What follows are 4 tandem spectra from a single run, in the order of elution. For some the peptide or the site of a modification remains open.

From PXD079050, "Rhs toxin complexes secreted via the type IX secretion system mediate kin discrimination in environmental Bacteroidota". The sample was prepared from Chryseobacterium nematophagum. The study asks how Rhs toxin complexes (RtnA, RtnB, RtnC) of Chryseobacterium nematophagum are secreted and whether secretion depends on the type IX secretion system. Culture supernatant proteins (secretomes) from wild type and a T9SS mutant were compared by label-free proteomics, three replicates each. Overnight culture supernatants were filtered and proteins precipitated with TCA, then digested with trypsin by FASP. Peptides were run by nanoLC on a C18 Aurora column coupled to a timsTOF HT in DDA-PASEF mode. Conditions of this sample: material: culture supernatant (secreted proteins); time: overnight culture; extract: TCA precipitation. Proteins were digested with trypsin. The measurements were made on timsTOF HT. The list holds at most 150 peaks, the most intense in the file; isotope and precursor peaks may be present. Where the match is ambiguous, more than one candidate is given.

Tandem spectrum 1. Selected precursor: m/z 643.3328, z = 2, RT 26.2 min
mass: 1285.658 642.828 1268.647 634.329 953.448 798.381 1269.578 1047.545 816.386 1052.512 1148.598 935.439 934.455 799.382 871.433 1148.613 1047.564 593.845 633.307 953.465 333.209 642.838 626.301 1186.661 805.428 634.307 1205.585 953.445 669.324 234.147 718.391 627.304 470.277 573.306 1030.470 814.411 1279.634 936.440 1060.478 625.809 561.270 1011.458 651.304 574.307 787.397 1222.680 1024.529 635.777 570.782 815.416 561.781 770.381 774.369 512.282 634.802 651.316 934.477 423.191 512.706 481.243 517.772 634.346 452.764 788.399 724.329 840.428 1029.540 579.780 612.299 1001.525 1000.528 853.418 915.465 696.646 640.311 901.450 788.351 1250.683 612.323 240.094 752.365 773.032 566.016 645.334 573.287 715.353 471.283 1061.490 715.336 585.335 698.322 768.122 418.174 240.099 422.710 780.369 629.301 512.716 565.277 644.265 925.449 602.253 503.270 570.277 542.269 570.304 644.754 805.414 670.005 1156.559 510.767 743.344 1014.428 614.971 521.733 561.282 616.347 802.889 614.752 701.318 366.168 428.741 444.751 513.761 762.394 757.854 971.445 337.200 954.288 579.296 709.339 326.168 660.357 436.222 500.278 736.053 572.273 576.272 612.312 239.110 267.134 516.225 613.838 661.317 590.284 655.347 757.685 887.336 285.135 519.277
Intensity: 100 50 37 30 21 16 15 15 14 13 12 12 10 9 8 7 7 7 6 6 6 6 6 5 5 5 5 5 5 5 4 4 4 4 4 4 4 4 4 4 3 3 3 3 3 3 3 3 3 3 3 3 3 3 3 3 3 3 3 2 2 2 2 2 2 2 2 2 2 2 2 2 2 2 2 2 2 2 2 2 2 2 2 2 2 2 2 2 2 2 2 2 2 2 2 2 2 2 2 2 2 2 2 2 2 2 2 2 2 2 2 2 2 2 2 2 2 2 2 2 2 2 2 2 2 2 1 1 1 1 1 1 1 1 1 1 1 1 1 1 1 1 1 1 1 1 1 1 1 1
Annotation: no ion series assigned
Call: none found
Precursor neutral mass: 1284.651 Da

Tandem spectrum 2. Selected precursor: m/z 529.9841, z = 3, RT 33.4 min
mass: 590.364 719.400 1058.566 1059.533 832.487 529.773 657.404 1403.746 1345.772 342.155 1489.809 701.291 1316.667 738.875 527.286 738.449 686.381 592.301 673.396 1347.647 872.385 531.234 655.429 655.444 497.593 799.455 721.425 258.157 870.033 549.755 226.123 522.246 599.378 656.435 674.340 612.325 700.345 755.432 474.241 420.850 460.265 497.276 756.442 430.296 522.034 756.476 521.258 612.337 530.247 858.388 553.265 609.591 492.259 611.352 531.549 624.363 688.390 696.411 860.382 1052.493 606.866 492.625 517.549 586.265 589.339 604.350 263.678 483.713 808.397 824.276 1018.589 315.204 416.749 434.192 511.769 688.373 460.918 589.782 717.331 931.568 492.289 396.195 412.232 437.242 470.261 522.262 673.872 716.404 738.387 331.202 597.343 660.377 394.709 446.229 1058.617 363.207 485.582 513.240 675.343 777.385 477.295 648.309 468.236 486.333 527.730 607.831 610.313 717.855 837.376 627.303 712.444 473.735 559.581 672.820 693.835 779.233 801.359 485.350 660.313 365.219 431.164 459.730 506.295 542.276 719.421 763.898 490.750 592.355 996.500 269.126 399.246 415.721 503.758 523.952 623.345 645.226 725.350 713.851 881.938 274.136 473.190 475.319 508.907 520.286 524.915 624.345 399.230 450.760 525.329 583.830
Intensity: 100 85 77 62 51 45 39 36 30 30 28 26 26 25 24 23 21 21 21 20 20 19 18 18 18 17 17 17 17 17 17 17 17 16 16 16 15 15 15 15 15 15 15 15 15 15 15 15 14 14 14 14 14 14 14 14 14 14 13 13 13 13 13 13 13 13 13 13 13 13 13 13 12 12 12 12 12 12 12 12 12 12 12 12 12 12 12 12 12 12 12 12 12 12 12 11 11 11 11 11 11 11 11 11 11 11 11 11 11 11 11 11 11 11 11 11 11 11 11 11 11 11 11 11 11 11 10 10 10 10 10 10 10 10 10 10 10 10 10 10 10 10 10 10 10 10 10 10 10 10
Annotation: 590.364 y5 | 719.400 y6 | 832.487 y7 | 416.749 y7²⁺ | 931.568 y8 | 1018.589 y9 | 492.289 y13³⁺ | 657.404 b6 | 756.476 b7 | 738.449 b7-H2O | 492.625 y13³⁺ isotope
Call: LKTNISVIESSIKR, fair
Precursor neutral mass: 1586.930 Da

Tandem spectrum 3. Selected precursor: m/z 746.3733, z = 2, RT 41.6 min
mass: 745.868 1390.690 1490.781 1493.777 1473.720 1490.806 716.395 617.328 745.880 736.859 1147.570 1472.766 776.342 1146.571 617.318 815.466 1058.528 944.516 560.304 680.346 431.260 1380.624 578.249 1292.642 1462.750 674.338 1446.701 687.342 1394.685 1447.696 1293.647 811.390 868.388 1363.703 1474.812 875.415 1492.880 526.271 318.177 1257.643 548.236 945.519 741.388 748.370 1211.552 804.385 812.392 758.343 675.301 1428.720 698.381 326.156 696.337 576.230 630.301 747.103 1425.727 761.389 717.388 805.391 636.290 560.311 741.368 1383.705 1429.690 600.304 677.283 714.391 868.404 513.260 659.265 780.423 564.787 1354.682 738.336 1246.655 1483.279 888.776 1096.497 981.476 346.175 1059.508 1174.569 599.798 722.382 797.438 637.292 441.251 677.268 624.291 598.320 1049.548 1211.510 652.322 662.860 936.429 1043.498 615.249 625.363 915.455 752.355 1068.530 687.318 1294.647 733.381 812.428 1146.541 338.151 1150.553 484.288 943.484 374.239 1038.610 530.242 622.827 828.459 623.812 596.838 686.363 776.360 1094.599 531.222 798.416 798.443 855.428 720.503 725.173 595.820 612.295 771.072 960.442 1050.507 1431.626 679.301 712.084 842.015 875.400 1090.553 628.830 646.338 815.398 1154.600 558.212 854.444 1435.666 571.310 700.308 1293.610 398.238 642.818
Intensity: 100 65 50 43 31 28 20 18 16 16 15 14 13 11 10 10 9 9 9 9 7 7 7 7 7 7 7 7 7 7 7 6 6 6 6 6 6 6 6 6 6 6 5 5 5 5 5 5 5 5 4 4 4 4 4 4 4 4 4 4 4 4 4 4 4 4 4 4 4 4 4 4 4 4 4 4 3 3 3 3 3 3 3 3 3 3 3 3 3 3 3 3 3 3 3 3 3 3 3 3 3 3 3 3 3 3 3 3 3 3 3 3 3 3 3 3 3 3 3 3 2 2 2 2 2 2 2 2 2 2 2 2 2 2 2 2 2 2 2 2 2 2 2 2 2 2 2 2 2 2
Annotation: no ion series assigned
Call: not identified
Precursor neutral mass: 1490.732 Da

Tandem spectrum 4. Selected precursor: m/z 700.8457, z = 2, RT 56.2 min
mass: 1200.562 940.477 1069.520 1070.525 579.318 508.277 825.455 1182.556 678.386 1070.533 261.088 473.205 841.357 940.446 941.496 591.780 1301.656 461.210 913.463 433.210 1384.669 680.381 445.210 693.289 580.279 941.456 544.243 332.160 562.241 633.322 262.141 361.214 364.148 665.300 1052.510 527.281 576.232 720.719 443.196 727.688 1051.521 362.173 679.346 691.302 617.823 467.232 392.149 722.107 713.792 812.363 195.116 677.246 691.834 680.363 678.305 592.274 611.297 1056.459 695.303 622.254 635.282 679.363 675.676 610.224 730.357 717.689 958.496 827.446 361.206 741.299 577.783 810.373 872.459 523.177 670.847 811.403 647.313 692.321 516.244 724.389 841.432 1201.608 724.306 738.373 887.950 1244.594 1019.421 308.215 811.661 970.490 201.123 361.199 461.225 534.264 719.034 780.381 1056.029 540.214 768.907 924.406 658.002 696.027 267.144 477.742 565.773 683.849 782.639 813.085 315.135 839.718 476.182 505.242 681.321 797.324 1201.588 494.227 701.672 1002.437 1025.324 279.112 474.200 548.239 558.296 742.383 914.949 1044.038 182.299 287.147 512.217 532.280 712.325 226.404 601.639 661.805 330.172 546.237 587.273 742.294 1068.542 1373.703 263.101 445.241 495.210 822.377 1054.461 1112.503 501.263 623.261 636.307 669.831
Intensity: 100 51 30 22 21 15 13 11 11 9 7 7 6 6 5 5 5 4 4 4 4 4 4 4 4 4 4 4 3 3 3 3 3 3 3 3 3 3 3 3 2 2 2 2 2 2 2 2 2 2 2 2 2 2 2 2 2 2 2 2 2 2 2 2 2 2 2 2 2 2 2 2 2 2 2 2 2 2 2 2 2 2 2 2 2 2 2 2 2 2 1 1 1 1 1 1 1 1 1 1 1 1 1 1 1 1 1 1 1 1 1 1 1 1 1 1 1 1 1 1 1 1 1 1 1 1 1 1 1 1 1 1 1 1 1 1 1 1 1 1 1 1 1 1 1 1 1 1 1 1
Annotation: no ion series assigned
Call: unassigned
Precursor neutral mass: 1399.677 Da